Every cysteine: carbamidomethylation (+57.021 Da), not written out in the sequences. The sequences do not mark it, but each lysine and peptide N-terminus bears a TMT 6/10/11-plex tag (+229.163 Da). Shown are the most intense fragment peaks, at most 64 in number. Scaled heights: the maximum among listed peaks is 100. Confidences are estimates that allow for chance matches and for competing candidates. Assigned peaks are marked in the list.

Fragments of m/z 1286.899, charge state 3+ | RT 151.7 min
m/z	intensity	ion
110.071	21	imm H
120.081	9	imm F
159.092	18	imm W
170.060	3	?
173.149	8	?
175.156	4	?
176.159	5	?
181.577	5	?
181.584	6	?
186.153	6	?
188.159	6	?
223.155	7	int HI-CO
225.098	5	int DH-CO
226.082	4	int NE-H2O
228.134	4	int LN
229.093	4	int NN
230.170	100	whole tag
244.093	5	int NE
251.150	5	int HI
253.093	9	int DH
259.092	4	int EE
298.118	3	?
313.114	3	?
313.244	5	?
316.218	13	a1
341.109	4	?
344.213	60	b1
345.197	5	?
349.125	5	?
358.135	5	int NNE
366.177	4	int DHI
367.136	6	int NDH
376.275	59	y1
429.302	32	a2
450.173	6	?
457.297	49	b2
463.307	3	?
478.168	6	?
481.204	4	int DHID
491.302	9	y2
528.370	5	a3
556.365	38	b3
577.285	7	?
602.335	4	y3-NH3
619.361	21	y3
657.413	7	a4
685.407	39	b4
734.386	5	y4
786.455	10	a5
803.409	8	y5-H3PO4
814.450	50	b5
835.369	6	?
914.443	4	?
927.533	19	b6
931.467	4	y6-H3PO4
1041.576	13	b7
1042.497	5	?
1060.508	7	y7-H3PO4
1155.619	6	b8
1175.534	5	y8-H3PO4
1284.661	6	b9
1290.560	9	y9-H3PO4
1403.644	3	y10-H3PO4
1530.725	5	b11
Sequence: NIVEELNNEMDFWQNDHIDDEQS(ph)DQDK
Assignment confidence: almost certain, 99%
Alternative assignments: none found
Mods: phosphorylation on S23; Chemical formula: C154[13C]8H243N40[15N]2O63PS; Calculated monoisotopic mass: 3857.6770 Da; Explained intensity: 87%; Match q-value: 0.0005; Species: Plasmodium falciparum

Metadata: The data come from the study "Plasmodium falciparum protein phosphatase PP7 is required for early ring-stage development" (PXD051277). The sample derives from Plasmodium falciparum 3D7. Recorded for this sample: strain: 3D7 DiCre PP7-HA:loxP; material: schizonts (saponin-lysed parasite pellet); medium: RPMI 1640 with Albumax II in human erythrocytes; extract: SMOAC phosphopeptide enrichment, basic reversed-phase fractionation; tmt channels: vehicle (DMSO) vs rapamycin-induced PP7 disruption, 5 each; fraction: fraction 4. The digest was prepared with trypsin. For these measurements the instrument was Orbitrap Eclipse and fragmentation was done by HCD.